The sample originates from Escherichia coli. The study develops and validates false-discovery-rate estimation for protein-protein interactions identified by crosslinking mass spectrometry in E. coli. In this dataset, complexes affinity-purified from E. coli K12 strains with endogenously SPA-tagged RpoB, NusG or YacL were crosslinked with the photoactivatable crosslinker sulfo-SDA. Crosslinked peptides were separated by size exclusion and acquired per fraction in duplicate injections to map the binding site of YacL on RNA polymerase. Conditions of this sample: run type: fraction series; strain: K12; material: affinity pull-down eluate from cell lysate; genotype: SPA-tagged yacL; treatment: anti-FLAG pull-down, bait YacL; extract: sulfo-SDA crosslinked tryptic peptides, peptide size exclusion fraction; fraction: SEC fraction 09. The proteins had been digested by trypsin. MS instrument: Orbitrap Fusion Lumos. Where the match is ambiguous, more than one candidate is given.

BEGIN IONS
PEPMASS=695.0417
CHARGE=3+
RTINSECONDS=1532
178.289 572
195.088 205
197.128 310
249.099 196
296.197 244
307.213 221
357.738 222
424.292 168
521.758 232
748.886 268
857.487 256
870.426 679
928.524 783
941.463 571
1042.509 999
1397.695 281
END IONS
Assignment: KPVVYVGGGAITAGC[+57.0215]HQQLK
Probability correct: 90%
Next best: none found
Modifications: carbamidomethylation on C15
Molecular formula: C92H151N27O26S
Monoisotopic mass: 2082.1044 Da
Share of listed intensity explained: 81%
Cleavages seen: 8 of 19
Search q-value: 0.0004
Order not fixed by the main ion series: K1-V4, G14-K20
What each peak is: y(9) = 1042.509, b(10) = 928.524, y(7) = 870.426, y(8) = 941.463, internal-PV = 197.128, y(14) = 1397.695, y(15)^2+ = 748.886, b(9) = 857.487, internal-PVV = 296.197, y(9)^2+ = 521.758, b(3)-H2O = 307.213, b(4) = 424.292